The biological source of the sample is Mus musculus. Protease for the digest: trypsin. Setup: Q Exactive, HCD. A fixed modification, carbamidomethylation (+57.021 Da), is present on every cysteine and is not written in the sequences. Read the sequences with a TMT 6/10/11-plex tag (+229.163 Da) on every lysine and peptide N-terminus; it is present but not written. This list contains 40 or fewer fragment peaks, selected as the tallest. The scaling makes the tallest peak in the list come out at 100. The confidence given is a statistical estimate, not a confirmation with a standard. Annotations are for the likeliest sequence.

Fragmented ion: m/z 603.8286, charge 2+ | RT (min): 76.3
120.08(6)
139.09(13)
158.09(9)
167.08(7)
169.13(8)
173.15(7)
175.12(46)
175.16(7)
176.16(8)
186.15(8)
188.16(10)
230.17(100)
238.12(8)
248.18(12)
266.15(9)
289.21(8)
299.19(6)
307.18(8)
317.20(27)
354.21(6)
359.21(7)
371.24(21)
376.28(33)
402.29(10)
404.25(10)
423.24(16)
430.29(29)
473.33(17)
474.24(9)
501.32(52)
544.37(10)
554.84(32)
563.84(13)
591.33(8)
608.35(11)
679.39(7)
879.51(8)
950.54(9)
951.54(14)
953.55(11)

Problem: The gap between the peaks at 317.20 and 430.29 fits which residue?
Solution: Gap 113.09: leucine or isoleucine (L/I), residue mass 113.08.

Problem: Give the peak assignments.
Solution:
* 175.12 = y1 +R
* 371.24 = y3 +PV
* 317.20 = b1 +S
* 430.29 = b2 +L
* 501.32 = b3 +A
* 158.09 = y1-NH3
* 354.21 = y3-NH3
* 608.35 = y6-H3PO4
* 679.39 = y7-H3PO4
* 289.21 = a1
* 402.29 = a2
* 473.33 = a3
* 554.84 = p-H3PO4^2
* 230.17 = tag ion

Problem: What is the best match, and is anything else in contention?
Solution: SLAPAS[Phospho]PVR (good, 95%)

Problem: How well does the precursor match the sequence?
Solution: We calculate m/z 603.8259, so the error is +4.5 ppm.